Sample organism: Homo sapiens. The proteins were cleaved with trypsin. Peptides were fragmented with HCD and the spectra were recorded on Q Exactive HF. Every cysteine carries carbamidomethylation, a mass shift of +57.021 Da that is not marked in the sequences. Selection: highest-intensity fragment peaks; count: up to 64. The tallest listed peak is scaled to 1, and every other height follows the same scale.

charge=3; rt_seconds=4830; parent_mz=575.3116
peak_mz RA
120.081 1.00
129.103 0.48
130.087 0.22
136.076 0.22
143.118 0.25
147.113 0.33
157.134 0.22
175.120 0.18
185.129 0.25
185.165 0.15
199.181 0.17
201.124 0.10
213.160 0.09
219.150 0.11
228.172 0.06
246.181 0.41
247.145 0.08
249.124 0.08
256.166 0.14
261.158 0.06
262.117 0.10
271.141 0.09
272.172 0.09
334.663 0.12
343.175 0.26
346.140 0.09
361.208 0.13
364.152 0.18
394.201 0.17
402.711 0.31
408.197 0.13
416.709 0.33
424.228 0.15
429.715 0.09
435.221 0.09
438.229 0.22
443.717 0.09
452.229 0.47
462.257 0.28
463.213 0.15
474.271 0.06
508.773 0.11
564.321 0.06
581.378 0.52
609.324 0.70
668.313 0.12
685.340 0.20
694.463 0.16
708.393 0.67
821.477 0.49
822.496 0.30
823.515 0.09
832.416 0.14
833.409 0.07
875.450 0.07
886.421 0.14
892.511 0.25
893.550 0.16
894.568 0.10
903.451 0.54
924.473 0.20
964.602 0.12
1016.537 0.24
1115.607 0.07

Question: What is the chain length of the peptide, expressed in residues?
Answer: It has 15 residues.

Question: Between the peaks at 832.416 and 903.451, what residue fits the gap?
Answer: The observed gap, 71.035, agrees with the residue mass of alanine (A), 71.037.

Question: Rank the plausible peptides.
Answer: KGTHFNFAIVFTDVK
Confidence: 0.99

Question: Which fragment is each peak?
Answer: 120.081 imm F | 129.103 y1-H2O | 130.087 y1-NH3 | 147.113 y1 | 157.134 int(AI-CO) | 185.129 int(AI) | 185.165 int(IV-CO) | 213.160 int(IV) | 219.150 int(VF-CO) | 228.172 y2-H2O | 246.181 y2 | 247.145 int(VF) | 249.124 int(FT) | 262.117 int(FN) | 334.663 b6-NH3++ | 343.175 b6++ | 346.140 int(FTD-H2O) | 361.208 y3 | 364.152 int(FTD) | 408.197 b7-NH3++ | 416.709 b7++ | 424.228 b4 | 443.717 b8-NH3++ | 452.229 b8++ | 462.257 y4 | 508.773 b9++ | 609.324 y5 | 668.313 b6-NH3 | 685.340 b6 | 708.393 y6 | 821.477 y7 | 832.416 b7 | 875.450 a8 | 886.421 b8-NH3 | 892.511 y8 | 903.451 b8 | 1016.537 b9 | 1115.607 b10